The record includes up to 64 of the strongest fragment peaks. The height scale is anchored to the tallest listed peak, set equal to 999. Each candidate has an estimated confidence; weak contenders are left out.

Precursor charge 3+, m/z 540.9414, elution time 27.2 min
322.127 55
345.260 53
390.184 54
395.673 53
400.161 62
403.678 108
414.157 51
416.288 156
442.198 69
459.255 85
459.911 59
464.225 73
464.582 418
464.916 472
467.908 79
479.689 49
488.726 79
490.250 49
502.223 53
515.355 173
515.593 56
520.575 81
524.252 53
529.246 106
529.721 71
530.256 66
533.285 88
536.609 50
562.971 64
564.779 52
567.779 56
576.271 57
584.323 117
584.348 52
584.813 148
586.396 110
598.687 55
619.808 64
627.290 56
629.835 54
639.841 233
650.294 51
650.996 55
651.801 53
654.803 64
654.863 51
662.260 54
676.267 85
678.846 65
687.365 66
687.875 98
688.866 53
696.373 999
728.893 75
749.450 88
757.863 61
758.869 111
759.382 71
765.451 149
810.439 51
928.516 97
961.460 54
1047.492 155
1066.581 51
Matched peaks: no ion series assigned
Peptide matches: unidentified

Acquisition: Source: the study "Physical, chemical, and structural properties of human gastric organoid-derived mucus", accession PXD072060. The study's record names Homo sapiens and Sus scrofa domesticus. The sample: material: bioengineered gastric mucus (organoid air-liquid interface monolayer); strain: gastric organoid. The proteins underwent trypsin digestion. Instrument | Bruker Daltonics timsTOF series.